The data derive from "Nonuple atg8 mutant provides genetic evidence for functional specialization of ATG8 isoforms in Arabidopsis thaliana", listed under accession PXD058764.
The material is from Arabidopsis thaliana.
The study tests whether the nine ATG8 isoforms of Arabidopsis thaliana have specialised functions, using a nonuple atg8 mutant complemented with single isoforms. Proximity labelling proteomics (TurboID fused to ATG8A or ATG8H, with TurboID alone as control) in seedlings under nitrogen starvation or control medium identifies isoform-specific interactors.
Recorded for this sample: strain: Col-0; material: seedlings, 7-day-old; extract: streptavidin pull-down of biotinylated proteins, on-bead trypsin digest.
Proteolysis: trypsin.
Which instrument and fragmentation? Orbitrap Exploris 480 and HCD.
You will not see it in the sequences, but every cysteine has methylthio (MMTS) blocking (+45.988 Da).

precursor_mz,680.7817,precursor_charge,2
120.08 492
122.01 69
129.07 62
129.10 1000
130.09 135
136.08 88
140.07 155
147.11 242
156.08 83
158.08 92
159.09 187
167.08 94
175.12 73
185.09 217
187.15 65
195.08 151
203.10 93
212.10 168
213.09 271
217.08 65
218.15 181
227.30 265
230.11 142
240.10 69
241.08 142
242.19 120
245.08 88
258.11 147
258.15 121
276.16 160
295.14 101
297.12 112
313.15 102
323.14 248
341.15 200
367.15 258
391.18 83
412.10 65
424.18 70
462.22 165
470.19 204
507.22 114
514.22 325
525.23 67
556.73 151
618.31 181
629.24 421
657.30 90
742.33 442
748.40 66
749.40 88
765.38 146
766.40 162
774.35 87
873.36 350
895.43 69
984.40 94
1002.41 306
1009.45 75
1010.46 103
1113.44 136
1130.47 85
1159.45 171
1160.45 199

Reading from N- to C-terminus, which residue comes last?
Lysine [K].

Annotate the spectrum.
147.11: y(1); 218.15: y(2); 367.15: y(3); 514.22: y(4); 629.24: y(5); 742.33: y(6); 873.36: y(7); 1002.41: y(8); 1130.47: y(9); 129.10: y(1)-H2O; 130.09: y(1)-NH3; 984.40: y(8)-H2O; 1113.44: y(9)-NH3; 556.73: y(9)-H2O++; 213.09: b(2)-H2O; 341.15: b(3)-H2O; 470.19: b(4)-H2O; 203.10: a(2); 212.10: TQ-H2O internal; 230.11: TQ internal; 240.10: QE-H2O internal; 258.11: QE internal; 412.10: DFC internal; 120.08: F immonium

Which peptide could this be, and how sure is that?
1. ETQEMLDFCAK (0.99)

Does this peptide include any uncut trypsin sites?
No site was missed.